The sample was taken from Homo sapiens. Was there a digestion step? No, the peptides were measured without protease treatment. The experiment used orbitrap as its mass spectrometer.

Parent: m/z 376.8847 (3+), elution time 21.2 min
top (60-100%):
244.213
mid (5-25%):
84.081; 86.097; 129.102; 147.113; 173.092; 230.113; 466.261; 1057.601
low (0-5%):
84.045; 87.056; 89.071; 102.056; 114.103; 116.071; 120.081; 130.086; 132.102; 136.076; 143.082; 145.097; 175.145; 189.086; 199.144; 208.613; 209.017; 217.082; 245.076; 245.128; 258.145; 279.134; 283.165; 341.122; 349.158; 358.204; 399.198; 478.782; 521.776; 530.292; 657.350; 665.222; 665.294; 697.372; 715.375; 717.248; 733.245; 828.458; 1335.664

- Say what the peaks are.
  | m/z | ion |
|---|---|
| 147.113 | y1 +K |
| 715.375 | y5 |
| 828.458 | y6 +I |
| 478.782 | y7 2+ +K |
| 1057.601 | y8 +T |
| 173.092 | b2 +AT |
| 129.102 | y1-H2O |
| 130.086 | y1-NH3 |
| 145.097 | a2 |
| 84.081 | K-NH3 immonium |
| 86.097 | L/I immonium |
| 87.056 | N immonium |
| 136.076 | Y immonium |

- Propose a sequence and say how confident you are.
  ATKIKNYYK
Estimated probability: 0.99
Other contenders: nothing close

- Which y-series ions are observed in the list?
  y1, y5, y6, y7 and y8.

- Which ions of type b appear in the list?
  b2.